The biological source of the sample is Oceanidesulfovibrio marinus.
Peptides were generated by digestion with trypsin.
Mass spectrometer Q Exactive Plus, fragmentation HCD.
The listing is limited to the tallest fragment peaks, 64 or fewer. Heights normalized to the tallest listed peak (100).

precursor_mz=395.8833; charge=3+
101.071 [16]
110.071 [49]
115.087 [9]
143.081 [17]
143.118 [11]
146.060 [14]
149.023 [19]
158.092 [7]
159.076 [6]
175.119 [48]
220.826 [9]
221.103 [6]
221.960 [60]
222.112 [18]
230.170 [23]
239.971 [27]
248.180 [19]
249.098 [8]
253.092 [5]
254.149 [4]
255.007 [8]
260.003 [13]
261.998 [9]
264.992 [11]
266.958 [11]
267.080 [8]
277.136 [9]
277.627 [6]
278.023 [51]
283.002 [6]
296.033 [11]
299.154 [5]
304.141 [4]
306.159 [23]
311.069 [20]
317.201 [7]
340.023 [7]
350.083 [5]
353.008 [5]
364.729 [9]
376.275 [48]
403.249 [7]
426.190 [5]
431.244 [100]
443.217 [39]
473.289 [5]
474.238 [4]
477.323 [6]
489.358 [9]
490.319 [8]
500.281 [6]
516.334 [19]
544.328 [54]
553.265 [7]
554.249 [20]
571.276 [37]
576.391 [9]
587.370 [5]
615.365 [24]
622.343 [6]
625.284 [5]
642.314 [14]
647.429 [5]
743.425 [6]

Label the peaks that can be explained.
- imm Q, 101.07
- imm H, 110.07
- y1-NH3, 158.09
- y1, 175.12
- y3++, 222.11
- whole tag, 230.17
- y4-NH3++, 277.63
- y2, 306.16
- b1, 317.20
- a2, 403.25
- y3-NH3, 426.19
- b2, 431.24
- y3, 443.22
- a3, 516.33
- b3, 544.33
- y4-H2O, 553.27
- y4-NH3, 554.25
- y4, 571.28
- a4, 587.37
- b4, 615.37
- y5-NH3, 625.28
- y5, 642.31
- b5, 743.43

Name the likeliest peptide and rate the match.
(tmt)-SNLAQHMR (99%)

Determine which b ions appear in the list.
b1, b2, b3, b4 and b5.